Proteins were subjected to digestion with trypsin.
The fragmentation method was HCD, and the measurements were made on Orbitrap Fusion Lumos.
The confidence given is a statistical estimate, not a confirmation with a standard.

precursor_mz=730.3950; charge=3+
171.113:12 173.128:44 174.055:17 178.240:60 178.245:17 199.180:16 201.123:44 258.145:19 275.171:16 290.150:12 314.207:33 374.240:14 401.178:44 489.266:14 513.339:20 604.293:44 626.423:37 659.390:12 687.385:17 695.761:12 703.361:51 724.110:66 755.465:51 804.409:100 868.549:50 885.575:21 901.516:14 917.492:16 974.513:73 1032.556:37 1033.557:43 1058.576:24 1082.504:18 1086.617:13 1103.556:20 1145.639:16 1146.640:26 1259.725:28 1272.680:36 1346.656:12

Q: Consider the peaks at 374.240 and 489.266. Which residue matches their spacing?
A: A residue mass of 115.027, that of aspartate (D), matches the observed gap of 115.026.

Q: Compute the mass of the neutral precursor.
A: Neutral mass = 3 × (m/z − 1.00728) = 2188.163 Da.

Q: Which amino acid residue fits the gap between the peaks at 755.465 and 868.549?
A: It works out to 113.084, which fits leucine or isoleucine (L/I) (residue mass 113.084).

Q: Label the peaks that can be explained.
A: 171.11 (internal GL) | 173.13 (internal TV-CO) | 201.12 (internal TV) | 258.15 (y2-NH3+) | 275.17 (y2+) | 314.21 (internal LTV) | 374.24 (y3+) | 489.27 (y4+) | 513.34 (b5+) | 604.29 (y5+) | 626.42 (b6+) | 703.36 (y6+) | 755.47 (b7+) | 804.41 (y7+) | 868.55 (b8+) | 917.49 (y8+) | 974.51 (y9+) | 1086.62 (b9+) | 1103.56 (y10+) | 1272.68 (b11+)

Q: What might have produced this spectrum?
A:
1. KGLTLIELW[Dioxidation]EGLTVDDVQK [0.90]

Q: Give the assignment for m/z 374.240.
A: The peak at m/z 374.240 is y3+: the last 3 residues (VQK), charge 1+.

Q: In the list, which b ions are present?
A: b5, b6, b7, b8, b9 and b11.

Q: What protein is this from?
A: Succinyl-CoA:3-ketoacid coenzyme A transferase 1, mitochondrial (OXCT1, P55809), residues 482 to 500.